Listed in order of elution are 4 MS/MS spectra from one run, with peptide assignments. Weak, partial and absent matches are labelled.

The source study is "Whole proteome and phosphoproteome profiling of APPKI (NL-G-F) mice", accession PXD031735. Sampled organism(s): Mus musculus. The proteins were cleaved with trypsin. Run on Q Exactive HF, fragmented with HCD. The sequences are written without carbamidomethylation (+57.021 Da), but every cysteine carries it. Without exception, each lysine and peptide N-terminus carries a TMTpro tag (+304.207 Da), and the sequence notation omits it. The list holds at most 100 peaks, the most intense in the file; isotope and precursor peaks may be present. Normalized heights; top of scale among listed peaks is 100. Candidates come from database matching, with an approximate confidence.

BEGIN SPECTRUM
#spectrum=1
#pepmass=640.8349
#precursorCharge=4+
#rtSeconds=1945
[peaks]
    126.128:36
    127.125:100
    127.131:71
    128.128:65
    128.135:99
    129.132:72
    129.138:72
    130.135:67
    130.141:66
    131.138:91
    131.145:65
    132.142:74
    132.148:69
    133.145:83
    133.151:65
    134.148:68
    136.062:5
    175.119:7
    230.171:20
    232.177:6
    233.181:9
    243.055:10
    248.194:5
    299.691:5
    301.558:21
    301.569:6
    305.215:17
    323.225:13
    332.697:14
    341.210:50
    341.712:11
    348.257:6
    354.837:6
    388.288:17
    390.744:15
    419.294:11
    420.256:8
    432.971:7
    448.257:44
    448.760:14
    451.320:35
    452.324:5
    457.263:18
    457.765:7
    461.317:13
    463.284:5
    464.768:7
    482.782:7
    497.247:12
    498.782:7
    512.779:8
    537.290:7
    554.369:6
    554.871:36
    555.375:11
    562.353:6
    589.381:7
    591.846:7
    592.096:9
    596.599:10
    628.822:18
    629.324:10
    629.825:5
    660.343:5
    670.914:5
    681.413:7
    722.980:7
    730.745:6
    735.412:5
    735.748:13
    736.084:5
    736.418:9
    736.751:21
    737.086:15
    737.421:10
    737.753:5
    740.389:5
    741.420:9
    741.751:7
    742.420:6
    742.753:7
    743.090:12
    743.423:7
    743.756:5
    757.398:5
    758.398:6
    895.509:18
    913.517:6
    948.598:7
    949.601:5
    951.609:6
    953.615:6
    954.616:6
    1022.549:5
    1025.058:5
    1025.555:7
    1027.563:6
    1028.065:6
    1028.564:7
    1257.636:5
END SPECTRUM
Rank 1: RHT[+79.9663]VDEYS[+79.9663]PQKK
How sure: confident
Chemical formula: C88[13C]21H179N23[15N]6O36P2 | Theoretical neutral mass: 2559.3069 Da | Observed mass: 2559.310 Da
Matched peaks:
127.125,reporter ion
128.135,reporter ion
131.138,reporter ion
133.145,reporter ion
132.142,reporter ion
129.138,reporter ion
129.132,reporter ion
127.131,reporter ion
132.148,reporter ion
134.148,reporter ion
130.135,reporter ion
130.141,reporter ion
133.151,reporter ion
128.128,reporter ion
131.145,reporter ion
341.210,b3-H3PO4++
448.257,b5-H3PO4++
554.871,y4++
126.128,reporter ion
451.320,y1
895.509,b5-H3PO4
305.215,tag ion
390.744,b4-H3PO4++
448.760,b5-H3PO4++ isotope
461.317,b1
497.247,b5++
555.375,y4++ isotope
341.712,b3-H3PO4++ isotope
512.779,b6-H3PO4++
589.381,y5-H3PO4++
681.413,b3-H3PO4
299.691,b2++
670.914,y6-H3PO4++
452.324,y1 isotope

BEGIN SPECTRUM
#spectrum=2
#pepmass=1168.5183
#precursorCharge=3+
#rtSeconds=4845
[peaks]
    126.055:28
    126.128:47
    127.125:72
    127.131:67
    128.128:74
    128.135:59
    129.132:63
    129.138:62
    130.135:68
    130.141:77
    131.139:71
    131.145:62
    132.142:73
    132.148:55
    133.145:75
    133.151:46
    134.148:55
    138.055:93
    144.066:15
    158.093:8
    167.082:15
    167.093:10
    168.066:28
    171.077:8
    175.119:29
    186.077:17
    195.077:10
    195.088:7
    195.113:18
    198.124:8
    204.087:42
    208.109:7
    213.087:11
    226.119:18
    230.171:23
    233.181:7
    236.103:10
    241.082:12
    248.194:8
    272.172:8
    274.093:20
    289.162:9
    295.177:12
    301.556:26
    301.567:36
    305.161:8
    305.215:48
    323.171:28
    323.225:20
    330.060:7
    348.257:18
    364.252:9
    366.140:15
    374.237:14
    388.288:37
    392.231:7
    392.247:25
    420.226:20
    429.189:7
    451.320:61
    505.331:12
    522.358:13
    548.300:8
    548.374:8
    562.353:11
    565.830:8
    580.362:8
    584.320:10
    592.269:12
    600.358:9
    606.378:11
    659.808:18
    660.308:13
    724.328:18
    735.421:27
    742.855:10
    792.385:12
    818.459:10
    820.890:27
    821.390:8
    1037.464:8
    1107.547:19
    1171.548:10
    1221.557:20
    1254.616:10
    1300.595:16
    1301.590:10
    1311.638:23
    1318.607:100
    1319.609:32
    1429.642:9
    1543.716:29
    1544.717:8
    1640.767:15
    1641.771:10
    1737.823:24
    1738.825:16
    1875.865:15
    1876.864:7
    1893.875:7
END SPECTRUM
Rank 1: SLTEM[+15.9949]SSDFGHSS[+79.9663]PPPQPPSMNSLSSENR
How sure: likely
Alternatives: SLTEM[+15.9949]SSDFGHS[+79.9663]SPPPQPPSMNSLSSENR [unlikely]
Observed mass: 3502.533 Da
Matched peaks (top candidate):
1318.607,b9
130.141,reporter ion
133.145,reporter ion
128.128,reporter ion
132.142,reporter ion
127.125,reporter ion
131.139,reporter ion
130.135,reporter ion
127.131,reporter ion
129.132,reporter ion
129.138,reporter ion
131.145,reporter ion
128.135,reporter ion
134.148,reporter ion
132.148,reporter ion
305.215,tag ion
126.128,reporter ion
133.151,reporter ion
1319.609,b9 isotope
175.119,y1
1543.716,y14
323.171,PPQ internal
735.421,b4
820.890,y15++
392.247,b1
1737.823,y16
1311.638,b10-CH4SO
1221.557,y11
420.226,PPPQ internal
1107.547,b8-CH4SO
659.808,y12++
1738.825,y16 isotope
1300.595,b9-H2O
1640.767,y15
660.308,y12++ isotope
505.331,b2
792.385,y7
592.269,y5
606.378,b3
1641.771,y15 isotope
1171.548,b8
1254.616,b9-CH4SO
818.459,b5-CH4SO
1301.590,b9-H2O isotope
1429.642,y13-NH3
364.252,a1
289.162,y2
158.093,y1-NH3
1544.717,y14 isotope
821.390,y15++ isotope
1037.464,y9
1893.875,y18-H3PO4
429.189,FGHS internal

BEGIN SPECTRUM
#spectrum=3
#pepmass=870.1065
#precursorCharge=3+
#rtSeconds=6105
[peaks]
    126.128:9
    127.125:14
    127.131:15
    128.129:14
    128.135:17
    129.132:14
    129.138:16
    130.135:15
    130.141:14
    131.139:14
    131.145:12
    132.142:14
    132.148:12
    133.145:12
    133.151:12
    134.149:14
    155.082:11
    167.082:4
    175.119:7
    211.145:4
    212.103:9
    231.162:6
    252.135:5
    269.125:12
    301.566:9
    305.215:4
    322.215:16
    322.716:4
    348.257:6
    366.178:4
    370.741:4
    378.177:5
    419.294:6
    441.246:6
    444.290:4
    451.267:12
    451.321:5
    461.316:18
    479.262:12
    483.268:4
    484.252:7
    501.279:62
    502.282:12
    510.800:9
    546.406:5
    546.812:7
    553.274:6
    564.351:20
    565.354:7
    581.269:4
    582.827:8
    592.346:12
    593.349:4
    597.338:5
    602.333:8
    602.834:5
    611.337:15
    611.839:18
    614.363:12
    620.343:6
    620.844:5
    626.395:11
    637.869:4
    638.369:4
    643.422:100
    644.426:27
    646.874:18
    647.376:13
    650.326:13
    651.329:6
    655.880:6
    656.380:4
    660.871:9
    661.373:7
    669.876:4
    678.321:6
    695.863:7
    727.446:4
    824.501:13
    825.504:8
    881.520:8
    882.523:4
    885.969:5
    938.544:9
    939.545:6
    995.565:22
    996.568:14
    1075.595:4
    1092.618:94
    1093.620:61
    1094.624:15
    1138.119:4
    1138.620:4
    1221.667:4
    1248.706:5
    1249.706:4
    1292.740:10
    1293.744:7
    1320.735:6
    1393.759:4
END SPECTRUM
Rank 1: RLS[+79.9663]PPGGSGS[+79.9663]GVPGGGPLLPTAGR
How sure: possible
Alternatives: RLS[+79.9663]PPGGS[+79.9663]GSGVPGGGPLLPTAGR [possible]
Observed mass: 2607.298 Da
Matched peaks (top candidate):
643.422,b3-H3PO4
1092.618,y12
501.279,y5
1093.620,y12 isotope
644.426,b3-H3PO4 isotope
995.565,y11
461.316,b1
128.135,reporter ion
129.138,reporter ion
322.215,b3-H3PO4++
127.131,reporter ion
130.135,reporter ion
1094.624,y12 2nd isotope
130.141,reporter ion
127.125,reporter ion
128.129,reporter ion
132.142,reporter ion
134.149,reporter ion
996.568,y11 isotope
131.139,reporter ion
129.132,reporter ion
824.501,y8
479.262,PGGGPL internal
502.282,y5 isotope
614.363,y6
133.145,reporter ion
132.148,reporter ion
269.125,PGGG internal
133.151,reporter ion
131.145,reporter ion
155.082,PG internal
126.128,reporter ion
212.103,PGG internal
938.544,y10
881.520,y9
825.504,y8 isotope
175.119,y1
546.812,y12++
484.252,y5-NH3
939.545,y10 isotope
231.162,b1++
546.406,a2
252.135,PPG internal
1248.706,y14
597.338,y6-NH3
882.523,y9 isotope
483.268,y5-H2O
1249.706,y14 isotope
370.741,b4-H3PO4++
727.446,y7
211.145,PL internal
1075.595,y12-NH3
322.716,b3-H3PO4++ isotope
366.178,PGGGP internal
305.215,tag ion

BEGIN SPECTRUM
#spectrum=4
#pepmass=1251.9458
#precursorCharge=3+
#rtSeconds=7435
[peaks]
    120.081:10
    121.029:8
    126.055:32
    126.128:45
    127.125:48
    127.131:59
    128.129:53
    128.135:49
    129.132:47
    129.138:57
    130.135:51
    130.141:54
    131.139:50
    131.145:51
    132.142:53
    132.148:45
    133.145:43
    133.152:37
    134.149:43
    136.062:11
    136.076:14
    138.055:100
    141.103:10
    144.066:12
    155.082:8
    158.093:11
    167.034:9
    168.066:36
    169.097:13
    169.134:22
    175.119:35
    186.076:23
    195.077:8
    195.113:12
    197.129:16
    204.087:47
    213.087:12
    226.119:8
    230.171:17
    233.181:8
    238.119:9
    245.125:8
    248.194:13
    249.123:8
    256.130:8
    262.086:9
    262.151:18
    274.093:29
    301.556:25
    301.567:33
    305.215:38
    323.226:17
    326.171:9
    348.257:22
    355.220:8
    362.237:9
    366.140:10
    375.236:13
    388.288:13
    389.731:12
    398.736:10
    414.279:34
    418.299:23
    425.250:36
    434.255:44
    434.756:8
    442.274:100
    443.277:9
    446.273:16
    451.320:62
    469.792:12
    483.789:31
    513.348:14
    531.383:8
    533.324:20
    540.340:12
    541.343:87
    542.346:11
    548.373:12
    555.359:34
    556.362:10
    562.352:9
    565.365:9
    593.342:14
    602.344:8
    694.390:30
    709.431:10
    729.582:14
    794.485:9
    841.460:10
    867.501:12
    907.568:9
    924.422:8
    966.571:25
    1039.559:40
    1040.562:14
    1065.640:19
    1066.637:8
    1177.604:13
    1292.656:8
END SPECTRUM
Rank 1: HVPASAVVSSAM[+15.9949]NSAPVLGTS[+79.9663]PSS[+79.9663]PTFTFALSR
How sure: unlikely
Alternatives: HVPASAVVS[+79.9663]SAM[+15.9949]NSAPVLGTSPSS[+79.9663]PTFTFALSR [unlikely]; HVPASAVVS[+79.9663]SAM[+15.9949]NSAPVLGTS[+79.9663]PSSPTFTFALSR [unlikely]; HVPASAVVSSAM[+15.9949]NSAPVLGTS[+79.9663]PS[+79.9663]SPTFTFALSR [unlikely]
Observed mass: 3752.816 Da
Matched peaks (top candidate):
442.274,b1
541.343,b2
127.131,reporter ion
129.138,reporter ion
130.141,reporter ion
128.129,reporter ion
132.142,reporter ion
130.135,reporter ion
131.145,reporter ion
131.139,reporter ion
128.135,reporter ion
127.125,reporter ion
129.132,reporter ion
126.128,reporter ion
132.148,reporter ion
434.255,b6++
134.149,reporter ion
133.145,reporter ion
1039.559,y9
305.215,tag ion
133.152,reporter ion
425.250,b6-H2O++
175.119,y1
414.279,a1
483.789,b7++
694.390,y6
966.571,b7
169.134,VP-CO internal
533.324,b8++
1065.640,b8
262.151,y2
446.273,y4
197.129,VP internal
1040.562,y9 isotope
593.342,y5
513.348,a2
169.097,PA internal
375.236,y3
867.501,b6
389.731,b5-H2O++
158.093,y1-NH3
542.346,b2 isotope
120.081,immonium F
398.736,b5++
841.460,y7
709.431,b4
141.103,PA-CO internal
262.086,M[+15.9949]N internal
238.119,PAS-H2O internal
443.277,b1 isotope
1292.656,y12-H3PO4
355.220,b4++
1066.637,b8 isotope
434.756,b6++ isotope
249.123,TF internal
245.125,y2-NH3
256.130,PAS internal